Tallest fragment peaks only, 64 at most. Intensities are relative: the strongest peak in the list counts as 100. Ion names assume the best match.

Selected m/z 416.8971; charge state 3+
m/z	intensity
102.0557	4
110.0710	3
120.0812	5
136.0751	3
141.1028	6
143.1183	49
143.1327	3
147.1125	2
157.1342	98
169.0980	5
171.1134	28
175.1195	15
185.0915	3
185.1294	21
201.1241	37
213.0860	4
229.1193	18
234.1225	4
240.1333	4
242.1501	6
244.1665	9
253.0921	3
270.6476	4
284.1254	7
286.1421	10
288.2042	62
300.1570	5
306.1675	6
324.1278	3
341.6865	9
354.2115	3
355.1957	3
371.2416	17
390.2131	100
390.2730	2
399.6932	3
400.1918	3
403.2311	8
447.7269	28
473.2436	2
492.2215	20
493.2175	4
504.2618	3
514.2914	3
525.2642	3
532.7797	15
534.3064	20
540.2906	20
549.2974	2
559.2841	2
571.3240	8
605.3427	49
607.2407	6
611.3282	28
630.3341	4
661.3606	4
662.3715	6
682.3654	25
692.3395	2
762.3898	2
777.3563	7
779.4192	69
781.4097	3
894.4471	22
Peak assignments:
ion	m/z
y(1) +R	175.1195
y(2) +I	288.2042
y(3) +D	403.2311
y(4) +H	540.2906
y(4)^2	270.6476
y(5) +A	611.3282
y(5)^2	306.1675
y(6) +A	682.3654
y(6)^2	341.6865
y(7) +P	779.4192
y(7)^2	390.2131
y(8) +D	894.4471
y(8)^2	447.7269
y(10)^2 +GI	532.7797
b(2) +AL	185.1294
b(3) +G	242.1501
y(7)-NH3	762.3898
a(2)	157.1342
int PA-CO	141.1028
int LG-CO	143.1183
int PA	169.0980
int LG	171.1134
int DP-CO	185.0915
int ID-CO	201.1241
int DP	213.0860
int ID	229.1193
int PAA	240.1333
int HD	253.0921
int DPA	284.1254
int GID	286.1421
int PAAHD	492.2215
imm H	110.0710
Possible identities:
1. ALGIDPAAHDIR (confidence 0.99)
PTMs: none
Elemental formula: C54H89N17O17
Theoretical neutral mass: 1247.6622 Da
Intensity explained: 79%
Cleavages seen: 10 of 11
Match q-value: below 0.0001
Protein: Glycine--tRNA ligase alpha subunit (glyQ, Q72AU2)
Residues: 98-109
Observed mass: 1247.669 Da
Residues the ladder does not order: A1-L2

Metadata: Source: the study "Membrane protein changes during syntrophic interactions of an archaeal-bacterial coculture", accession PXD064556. Species listed for the study: Nitratidesulfovibrio vulgaris str. Hildenborough and Methanococcus maripaludis S2. The sample: material: whole cells; medium: CCMA medium, anaerobic, 37 °C; time: stationary phase. Enzymatic digestion was performed using trypsin. Peptides were fragmented with HCD and the spectra were recorded on Orbitrap Exploris 480.